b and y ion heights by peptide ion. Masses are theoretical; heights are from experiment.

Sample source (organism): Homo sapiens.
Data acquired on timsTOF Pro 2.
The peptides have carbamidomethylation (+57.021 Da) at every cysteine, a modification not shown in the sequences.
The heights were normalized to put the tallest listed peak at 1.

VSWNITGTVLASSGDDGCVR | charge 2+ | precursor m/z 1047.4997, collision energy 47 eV
487.230/0.68 <b4>
491.239/1.00 <y4>
600.314/0.75 <b5>
606.266/0.25 <y5>
701.362/0.45 <b6>
778.315/0.64 <y7>
859.431/0.76 <b8>
865.347/0.18 <y8>
952.379/0.66 <y9>
958.499/0.60 <b9>
1023.416/0.73 <y10>
1071.583/0.18 <b10>
1136.500/0.93 <y11>
1142.620/0.35 <b11>
1229.652/0.56 <b12>
1235.568/0.61 <y12>
1393.638/0.60 <y14>
1494.685/0.75 <y15>

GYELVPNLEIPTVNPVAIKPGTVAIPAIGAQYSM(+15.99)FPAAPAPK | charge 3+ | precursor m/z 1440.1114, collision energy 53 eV
350.135/0.87 <b3>
463.219/0.87 <b4>
562.287/0.95 <b5>
798.451/0.68 <y8>
866.940/0.40 <y17²⁺>
886.467/0.38 <b8>
1015.509/0.52 <b9>
1032.518/0.47 <y10>
1128.594/0.53 <b10>
1136.096/0.61 <y23²⁺>
1201.670/0.87 <b23²⁺>
1451.699/0.23 <y14>
1595.870/1.00 <y32²⁺>
1635.820/0.09 <y16>
1652.412/0.47 <y33²⁺>

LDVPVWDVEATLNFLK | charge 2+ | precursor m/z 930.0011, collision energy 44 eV
229.118/0.70 <b2>
328.187/0.85 <b3>
425.239/1.00 <b4>
521.308/0.81 <y4>
524.308/0.61 <b5>
634.392/0.48 <y5>
710.387/0.52 <b6>
735.440/0.86 <y6>
806.477/0.48 <y7>
825.414/0.86 <b7>
924.483/0.41 <b8>
935.520/0.94 <y8>
1034.588/0.83 <y9>
1053.525/1.00 <b9>
1124.562/0.44 <b10>
1149.615/0.54 <y10>
1335.694/0.38 <y11>
1434.763/0.52 <y12>

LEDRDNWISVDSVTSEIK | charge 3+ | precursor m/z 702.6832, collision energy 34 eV
389.239/0.06 <y3>
439.727/0.32 <y8²⁺>
465.209/0.42 <b7²⁺>
476.271/0.40 <y4>
521.751/0.29 <b8²⁺>
532.777/0.23 <y10²⁺>
565.267/0.71 <b9²⁺>
577.319/0.37 <y5>
629.289/0.16 <b5>
672.315/0.23 <b11²⁺>
676.388/0.12 <y6>
682.359/0.28 <y12²⁺>
715.831/0.27 <b12²⁺>
743.332/0.54 <b6>
763.420/0.14 <y7>
878.447/0.52 <y8>
929.411/1.00 <b7>
932.458/0.14 <y16²⁺>
977.515/0.51 <y9>
1042.495/0.29 <b8>
1064.547/0.53 <y10>
1129.527/0.22 <b9>
1177.631/0.20 <y11>
1228.596/0.11 <b10>
1430.655/0.23 <b12>

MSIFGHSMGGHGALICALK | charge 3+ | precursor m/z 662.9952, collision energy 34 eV
219.080/0.30 <b2>
260.197/0.33 <y2>
331.234/0.20 <y3>
332.164/0.28 <b3>
479.232/0.16 <b4>
491.265/0.45 <y4>
491.779/0.25 <y9²⁺>
520.289/0.27 <y10²⁺>
548.800/0.15 <y11²⁺>
571.747/0.22 <b11²⁺>
600.258/0.20 <b12²⁺>
604.349/0.22 <y5>
614.320/0.18 <y12²⁺>
635.776/0.07 <b13²⁺>
657.836/0.15 <y13²⁺>
673.313/0.19 <b6>
692.318/0.26 <b14²⁺>
717.433/0.43 <y6>
726.366/0.39 <y14²⁺>
748.860/0.49 <b15²⁺>
754.877/1.00 <y15²⁺>
760.345/0.10 <b7>
788.470/0.38 <y7>
828.411/0.65 <y16²⁺>
828.876/0.16 <b16²⁺>
845.491/0.66 <y8>
864.394/0.18 <b17²⁺>
884.953/0.37 <y17²⁺>
891.385/0.09 <b8>
920.936/0.21 <b18²⁺>
928.469/0.18 <y18²⁺>
948.407/0.22 <b9>
982.550/0.13 <y9>
1005.428/0.35 <b10>
1039.572/0.12 <y10>
1096.593/0.28 <y11>
1227.634/0.14 <y12>
1314.666/0.05 <y13>
1451.725/0.10 <y14>

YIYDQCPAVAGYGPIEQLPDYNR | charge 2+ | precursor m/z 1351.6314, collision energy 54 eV
440.218/0.05 <b3>
452.225/0.71 <y3>
555.245/0.54 <b4>
567.252/0.45 <y4>
664.305/1.00 <y5>
683.304/0.88 <b5>
777.389/0.50 <y6>
843.334/0.39 <b6>
905.448/0.27 <y7>
1011.424/0.35 <b8>
1034.490/0.55 <y8>
1110.492/0.46 <b9>
1181.530/0.51 <b10>
1238.551/0.28 <b11>
1244.627/0.31 <y10>
1301.648/0.06 <y11>
1401.614/0.26 <b12>
1464.712/0.25 <y12>
1521.733/0.42 <y13>
1592.770/0.15 <y14>
1668.773/0.30 <b15>
1691.839/0.27 <y15>

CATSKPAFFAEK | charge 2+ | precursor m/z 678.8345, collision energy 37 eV
333.123/0.65 <b3>
347.193/0.55 <y3>
494.261/0.45 <y4>
641.329/0.29 <y5>
809.419/1.00 <y7>
863.408/0.26 <b8>
1010.476/0.16 <b9>
1024.546/0.43 <y9>
1125.594/0.23 <y10>

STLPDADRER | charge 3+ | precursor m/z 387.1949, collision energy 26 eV
230.635/1.00 <y3²⁺>
304.162/0.47 <y2>
323.667/0.88 <y5²⁺>
381.180/0.44 <y6²⁺>
429.707/0.81 <y7²⁺>
486.249/0.84 <y8²⁺>
536.773/0.25 <y9²⁺>
646.327/0.62 <y5>
761.354/0.48 <y6>
858.406/0.52 <y7>

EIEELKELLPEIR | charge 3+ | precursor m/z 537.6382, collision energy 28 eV
257.653/0.38 <y4²⁺>
288.203/0.26 <y2>
372.177/0.22 <b3>
417.246/0.25 <y3>
499.306/0.26 <y8²⁺>
514.298/1.00 <y4>
555.848/0.24 <y9²⁺>
614.303/0.07 <b5>
627.382/0.09 <y5>
684.890/0.30 <y11²⁺>
740.466/0.28 <y6>
742.398/0.26 <b6>
869.509/0.18 <y7>
871.441/0.13 <b7>
984.525/0.19 <b8>
997.604/0.09 <y8>

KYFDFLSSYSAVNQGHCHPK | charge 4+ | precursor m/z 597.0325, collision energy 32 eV
339.661/0.47 <y5²⁺>
381.224/0.14 <y3>
439.234/0.36 <b3>
489.222/0.21 <y8²⁺>
494.742/0.03 <b8²⁺>
538.756/0.32 <y9²⁺>
541.255/0.28 <y4>
554.261/0.51 <b4>
574.275/0.39 <y10²⁺>
617.791/0.89 <y11²⁺>
619.790/0.31 <b10²⁺>
655.309/0.14 <b11²⁺>
678.314/0.23 <y5>
699.323/0.61 <y12²⁺>
701.329/1.00 <b5>
735.336/0.56 <y6>
742.839/0.37 <y13²⁺>
786.355/0.22 <y14²⁺>
814.413/0.19 <b6>
863.394/0.20 <y7>
901.445/0.26 <b7>
977.437/0.11 <y8>
988.477/0.11 <b8>
1076.505/0.18 <y9>
1151.541/0.13 <b9>
1234.575/0.06 <y11>

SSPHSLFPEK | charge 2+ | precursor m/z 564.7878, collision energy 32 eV
373.208/0.84 <y3>
409.183/0.77 <b4>
496.215/0.99 <b5>
520.277/0.52 <y4>
609.299/0.88 <b6>
720.393/0.90 <y6>
756.367/0.69 <b7>
857.452/0.65 <y7>
954.504/1.00 <y8>
982.463/0.76 <b9>

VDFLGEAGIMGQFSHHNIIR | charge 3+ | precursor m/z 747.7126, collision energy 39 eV
362.171/0.25 <b3>
475.255/0.29 <b4>
515.330/0.23 <y4>
532.277/0.29 <b5>
576.307/0.31 <y9²⁺>
604.818/0.35 <y10²⁺>
652.389/0.25 <y5>
661.319/0.26 <b6>
670.338/1.00 <y11²⁺>
755.391/0.28 <y13²⁺>
789.448/0.15 <y6>
790.909/0.32 <y14²⁺>
855.431/0.54 <y15²⁺>
876.480/0.36 <y7>
883.941/0.44 <y16²⁺>
902.462/0.25 <b9>
940.483/0.52 <y17²⁺>
977.467/0.23 <b18²⁺>
1014.018/0.21 <y18²⁺>
1023.548/0.16 <y8>
1071.531/0.18 <y19²⁺>
1151.607/0.06 <y9>
1208.628/0.25 <y10>
1339.669/0.24 <y11>

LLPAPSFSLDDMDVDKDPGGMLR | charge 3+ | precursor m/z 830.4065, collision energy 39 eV
395.265/0.31 <b4>
437.234/0.33 <y8²⁺>
476.265/0.49 <y4>
494.748/0.58 <y9²⁺>
533.286/0.36 <y5>
630.339/1.00 <y6>
724.829/0.35 <y13²⁺>
745.366/0.40 <y7>
782.343/0.26 <y14²⁺>
838.885/0.68 <y15²⁺>
873.461/0.52 <y8>
882.401/0.58 <y16²⁺>
930.440/0.26 <b17²⁺>
955.935/0.56 <y17²⁺>
988.488/0.35 <y9>
999.451/0.89 <y18²⁺>
1047.977/0.71 <y19²⁺>
1083.496/0.63 <y20²⁺>
1087.556/0.34 <y10>
1132.022/0.91 <y21²⁺>
1156.589/0.12 <b11>
1333.624/0.44 <y12>
1563.678/0.24 <y14>